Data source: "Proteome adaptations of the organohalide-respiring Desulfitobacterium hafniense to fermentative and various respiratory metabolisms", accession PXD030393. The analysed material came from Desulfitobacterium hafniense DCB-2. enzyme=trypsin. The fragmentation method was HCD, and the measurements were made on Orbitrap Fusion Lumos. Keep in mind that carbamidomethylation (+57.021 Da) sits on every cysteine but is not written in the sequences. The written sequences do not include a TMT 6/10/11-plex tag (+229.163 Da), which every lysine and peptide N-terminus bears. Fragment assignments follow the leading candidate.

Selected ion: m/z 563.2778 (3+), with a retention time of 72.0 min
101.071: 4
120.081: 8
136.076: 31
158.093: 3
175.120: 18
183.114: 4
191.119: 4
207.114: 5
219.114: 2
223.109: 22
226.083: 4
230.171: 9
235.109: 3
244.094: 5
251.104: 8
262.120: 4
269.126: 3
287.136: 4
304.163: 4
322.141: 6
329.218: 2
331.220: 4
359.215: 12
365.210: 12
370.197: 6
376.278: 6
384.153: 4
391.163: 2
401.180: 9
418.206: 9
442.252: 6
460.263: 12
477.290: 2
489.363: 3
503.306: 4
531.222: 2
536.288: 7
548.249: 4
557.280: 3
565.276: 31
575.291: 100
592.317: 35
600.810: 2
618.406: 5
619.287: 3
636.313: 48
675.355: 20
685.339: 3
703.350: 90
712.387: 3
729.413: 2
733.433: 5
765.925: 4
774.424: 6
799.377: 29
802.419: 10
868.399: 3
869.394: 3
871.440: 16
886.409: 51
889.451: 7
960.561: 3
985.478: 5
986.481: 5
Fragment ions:
175.120  y1
304.163  y2
418.206  y3
565.276  y4
636.313  y5
799.377  y6
886.409  y7
985.478  y8
359.215  b1
460.263  b2
575.291  b3
703.350  b4
802.419  b5
889.451  b6
158.093  y1-NH3
287.136  y2-NH3
401.180  y3-NH3
548.249  y4-NH3
619.287  y5-NH3
868.399  y7-H2O
442.252  b2-H2O
685.339  b4-H2O
871.440  b6-H2O
331.220  a1
675.355  a4
774.424  a5
191.119  int AF-CO
207.114  int YA-CO
219.114  int AF
223.109  int SY-CO
235.109  int YA
244.094  int DQ
251.104  int SY
262.120  int FN
322.141  int SYA
391.163  int FNE
101.071  imm Q
120.081  imm F
136.076  imm Y
230.171  cleaved tag
986.481  y8 13C
Best candidate: ETDQVSYAFNER [firm, 99%]
Modifications: only the fixed ones
Formula: C70[13C]4H111N18[15N]O26
Calculated mass: 1686.8052 Da
Precursor error: +3.8 ppm
Share of listed intensity explained: 84%
Cleavages seen: 11 of 11
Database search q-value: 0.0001
From protein: pyridoxal kinase (Dhaf_2653, B8FW67)
Protein positions: 201-212
Species: Desulfitobacterium hafniense